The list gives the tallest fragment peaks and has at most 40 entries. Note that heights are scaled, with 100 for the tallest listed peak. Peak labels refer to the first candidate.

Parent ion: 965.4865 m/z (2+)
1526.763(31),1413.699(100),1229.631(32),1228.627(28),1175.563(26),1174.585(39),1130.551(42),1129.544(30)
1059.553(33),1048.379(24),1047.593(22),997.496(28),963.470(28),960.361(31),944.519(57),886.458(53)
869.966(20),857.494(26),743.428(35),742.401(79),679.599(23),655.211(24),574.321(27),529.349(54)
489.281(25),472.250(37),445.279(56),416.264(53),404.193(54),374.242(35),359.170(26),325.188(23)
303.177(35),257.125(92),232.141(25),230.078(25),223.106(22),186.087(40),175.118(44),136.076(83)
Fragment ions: 374.242 y4, 445.279 y5, 574.321 y6, 742.401 y8, 886.458 y10, 1129.544 y12, 1228.627 y13, 1413.699 y15, 1526.763 y16, 257.125 b3, 404.193 b4, 997.496 y11-17, 186.087 AGG internal, 1130.551 y12 13C, 1229.631 y13 13C
Suggested sequence: AGQFIGQVDQGSPAEAGGLK 99%
Formula: C83H132N24O29; Bond coverage: 10 of 19; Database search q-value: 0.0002; From protein: PDZ domain-containing protein (RRG08_044654, A0AAE1B5H9); Taxon: Elysia crispata; Measured neutral mass: 1928.958 Da

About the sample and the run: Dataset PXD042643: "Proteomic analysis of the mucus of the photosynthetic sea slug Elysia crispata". The biological material was derived from Elysia crispata. Sample details: material: mucus; time: adult. The peptides come from proteins digested with trypsin. Data were collected with HCD fragmentation on Q Exactive.